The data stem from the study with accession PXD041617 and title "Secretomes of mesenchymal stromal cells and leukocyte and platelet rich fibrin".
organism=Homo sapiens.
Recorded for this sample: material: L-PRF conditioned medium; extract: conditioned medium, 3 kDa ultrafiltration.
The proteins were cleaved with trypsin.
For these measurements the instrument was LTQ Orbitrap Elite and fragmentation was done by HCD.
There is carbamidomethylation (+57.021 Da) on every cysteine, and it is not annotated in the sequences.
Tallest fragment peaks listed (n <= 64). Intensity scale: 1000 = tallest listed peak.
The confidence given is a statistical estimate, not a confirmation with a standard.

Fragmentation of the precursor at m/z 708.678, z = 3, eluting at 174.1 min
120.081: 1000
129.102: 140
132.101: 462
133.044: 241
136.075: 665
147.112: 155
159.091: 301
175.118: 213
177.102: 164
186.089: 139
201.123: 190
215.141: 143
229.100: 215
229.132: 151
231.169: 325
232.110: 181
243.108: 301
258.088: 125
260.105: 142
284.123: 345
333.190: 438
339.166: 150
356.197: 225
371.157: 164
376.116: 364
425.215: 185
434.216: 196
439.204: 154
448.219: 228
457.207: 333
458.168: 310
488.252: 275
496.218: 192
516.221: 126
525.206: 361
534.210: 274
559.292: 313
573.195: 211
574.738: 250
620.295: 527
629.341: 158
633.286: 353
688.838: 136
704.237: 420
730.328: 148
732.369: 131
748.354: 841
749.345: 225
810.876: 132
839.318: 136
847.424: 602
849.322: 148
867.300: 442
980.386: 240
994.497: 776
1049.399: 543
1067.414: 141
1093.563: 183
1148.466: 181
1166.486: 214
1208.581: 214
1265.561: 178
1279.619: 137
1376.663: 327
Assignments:
132.101	y1
231.169	y2
229.100	b2
704.237	b6
867.300	b7
980.386	b8
1067.414	b9
1166.486	b10
1265.561	b11
1049.399	b9-H2O
1148.466	b10-H2O
458.168	internal PCAE
516.221	internal NQLC
573.195	internal PCAED
133.044	imm. C(cam)
136.075	imm. Y
Leading candidate: MPCAEDYLSVVLNQLCVL
Match confidence: firm
Competing matches: none close
PTMs: only the fixed ones | Calculated mass: 2123.0101 Da | Share of listed intensity explained: 27% | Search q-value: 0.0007 | Source protein: Albumin (ALB, P02768) | Taxon: Homo sapiens | Precursor neutral mass: 2123.012 Da | Specificity: one end was not made by the enzyme | Order taken from the database: M1-P2, C3-D6, L12-C16